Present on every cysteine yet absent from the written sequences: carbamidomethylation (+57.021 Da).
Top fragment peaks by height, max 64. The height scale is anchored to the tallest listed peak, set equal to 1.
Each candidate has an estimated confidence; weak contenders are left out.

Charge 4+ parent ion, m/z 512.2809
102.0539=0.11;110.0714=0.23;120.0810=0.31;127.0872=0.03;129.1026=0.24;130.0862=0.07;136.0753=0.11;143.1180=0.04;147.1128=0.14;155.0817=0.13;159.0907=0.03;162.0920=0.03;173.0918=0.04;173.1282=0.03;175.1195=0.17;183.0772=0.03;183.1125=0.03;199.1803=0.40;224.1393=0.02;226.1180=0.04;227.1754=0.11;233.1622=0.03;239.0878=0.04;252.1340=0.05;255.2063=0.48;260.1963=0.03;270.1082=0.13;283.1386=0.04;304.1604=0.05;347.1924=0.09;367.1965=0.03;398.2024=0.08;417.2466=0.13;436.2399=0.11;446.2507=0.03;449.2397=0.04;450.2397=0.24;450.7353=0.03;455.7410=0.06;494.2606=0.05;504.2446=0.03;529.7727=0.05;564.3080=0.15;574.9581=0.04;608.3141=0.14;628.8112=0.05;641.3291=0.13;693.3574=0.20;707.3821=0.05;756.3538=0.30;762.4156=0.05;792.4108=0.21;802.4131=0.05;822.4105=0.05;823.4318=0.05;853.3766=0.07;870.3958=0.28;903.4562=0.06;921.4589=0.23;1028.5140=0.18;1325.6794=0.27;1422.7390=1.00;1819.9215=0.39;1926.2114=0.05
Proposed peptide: LLPGDKPPGLHEVEFLER
ID confidence: very high
Modifications: none; Elemental formula: C94H148N24O27; Calculated mass: 2045.0946 Da; Mass error: -0.0 ppm; Explained intensity: 56%; Bonds covered: 12 of 17; Measured neutral mass: 2045.094 Da; Order taken from the database: G4-K6, P8-L10
Annotated peaks:
m/z 102.05: imm. E
m/z 110.07: imm. H
m/z 120.08: imm. F
m/z 127.09: internal PG-CO
m/z 155.08: internal PG
m/z 175.12: y1
m/z 199.18: a2
m/z 227.18: b2
m/z 252.13: internal PPG
m/z 270.11: internal PGD
m/z 304.16: y2
m/z 398.20: internal PGDK
m/z 417.25: y3
m/z 529.77: y8++
m/z 564.31: y4
m/z 574.96: y15+++
m/z 693.36: y5
m/z 792.41: y6
m/z 903.46: y7-H2O
m/z 921.46: y7
m/z 1325.68: y11
m/z 1422.74: y12
m/z 1819.92: y16

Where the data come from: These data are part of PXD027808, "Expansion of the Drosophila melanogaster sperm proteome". The sample analysed here came from Drosophila melanogaster. Sperm in LDS buffer with reducing agent, 1D SDS-PAGE, in-gel trypsin digestion; nano C18 EASY-spray column, 120 min acetonitrile gradient; Q Exactive, data-dependent Top 20 MS/MS. Conditions of this sample: strain: w1118; material: sperm from seminal vesicles; time: 7 days old; medium: cornmeal medium. Protein digestion was performed with trypsin. Instrument = Q Exactive.